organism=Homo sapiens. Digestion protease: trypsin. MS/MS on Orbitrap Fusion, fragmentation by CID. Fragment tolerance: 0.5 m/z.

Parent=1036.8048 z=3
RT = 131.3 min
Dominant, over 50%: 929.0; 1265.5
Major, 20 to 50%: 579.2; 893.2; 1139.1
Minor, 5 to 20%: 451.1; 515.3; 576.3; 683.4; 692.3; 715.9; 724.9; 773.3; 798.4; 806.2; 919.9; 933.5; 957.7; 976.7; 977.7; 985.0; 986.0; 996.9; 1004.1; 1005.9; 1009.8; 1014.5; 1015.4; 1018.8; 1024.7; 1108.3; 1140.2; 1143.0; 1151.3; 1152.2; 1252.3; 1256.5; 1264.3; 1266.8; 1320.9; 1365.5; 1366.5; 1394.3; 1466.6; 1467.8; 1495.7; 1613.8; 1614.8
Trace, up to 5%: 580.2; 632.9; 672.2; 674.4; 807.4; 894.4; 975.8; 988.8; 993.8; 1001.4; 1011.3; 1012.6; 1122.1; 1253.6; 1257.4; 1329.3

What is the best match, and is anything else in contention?
(tmt)-EAQNTC(cam)AM(ox)LTTFNEIDMSNIQEM(ox)R
Match probability: 0.99

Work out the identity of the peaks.
451.1 (y3), 579.2 (y4), 692.3 (y5), 806.2 (y6), 893.2 (y7), 1139.1 (y9), 1252.3 (y10), 1495.7 (y12), 672.2 (b4), 773.3 (b5), 933.5 (b6), 1004.1 (b7), 1151.3 (b8), 576.3 (b8²⁺), 1264.3 (b9), 1365.5 (b10), 1466.6 (b11), 1613.8 (b12), 929.0 (b14²⁺), 1108.3 (b17²⁺), 1265.5 (b20²⁺), 1266.8 (y21-H2O²⁺), 798.4 (b12-H2O²⁺), 919.9 (b14-H2O²⁺), 1143.0 (b18-H2O²⁺), 1256.5 (b20-H2O²⁺), 580.2 (y4+i), 894.4 (y7+i), 1140.2 (y9+i), 1152.2 (b8+i), 1366.5 (b10+i), 1614.8 (b12+i)

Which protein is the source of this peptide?
Dihydrolipoyllysine-residue succinyltransferase component of 2-oxoglutarate dehydrogenase complex, mitochondrial (DLST, P36957), residues 240 to 263.

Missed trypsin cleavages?
There are none.

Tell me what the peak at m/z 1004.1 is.
m/z 1004.1 represents b7, namely the first 7 residues (EAQNTCA), charge 1+.

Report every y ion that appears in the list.
y3, y4, y5, y6, y7, y9, y10 and y12.